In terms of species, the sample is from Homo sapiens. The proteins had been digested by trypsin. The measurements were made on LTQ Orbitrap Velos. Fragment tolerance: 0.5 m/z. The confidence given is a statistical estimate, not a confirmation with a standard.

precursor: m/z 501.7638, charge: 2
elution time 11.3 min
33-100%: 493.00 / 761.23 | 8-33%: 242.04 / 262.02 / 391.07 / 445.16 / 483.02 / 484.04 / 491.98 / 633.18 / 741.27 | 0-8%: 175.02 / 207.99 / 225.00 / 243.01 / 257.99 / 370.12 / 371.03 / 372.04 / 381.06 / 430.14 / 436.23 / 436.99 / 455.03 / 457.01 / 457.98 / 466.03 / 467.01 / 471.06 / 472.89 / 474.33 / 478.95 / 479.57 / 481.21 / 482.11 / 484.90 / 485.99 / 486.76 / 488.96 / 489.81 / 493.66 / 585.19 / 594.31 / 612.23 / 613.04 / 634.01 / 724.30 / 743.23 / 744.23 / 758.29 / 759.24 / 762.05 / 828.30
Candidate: IQKNQEDK (prob. 98%)
Mods: none
Intensity explained: 79%
Cleavages seen: 6 of 7
Source protein: Xin actin-binding repeat-containing protein 2 (XIRP2, A4UGR9)
Location: 2614-2621
Taxon: Homo sapiens
Cleavage: one end was not made by the enzyme
Residues whose order the peaks leave open: D7-K8
Assigned peaks: 262.02 (y2); 391.07 (y3); 633.18 (y5); 761.23 (y6); 381.06 (y6++); 445.16 (y7++); 242.04 (b2); 370.12 (b3); 484.04 (b4); 612.23 (b5); 741.27 (b6); 744.23 (y6-NH3); 436.23 (y7-H2O++); 225.00 (b2-NH3); 493.00 (precursor-H2O++); 371.03 (b3 isotope); 484.90 (b4 isotope); 613.04 (b5 isotope); 634.01 (y5 isotope); 762.05 (y6 isotope)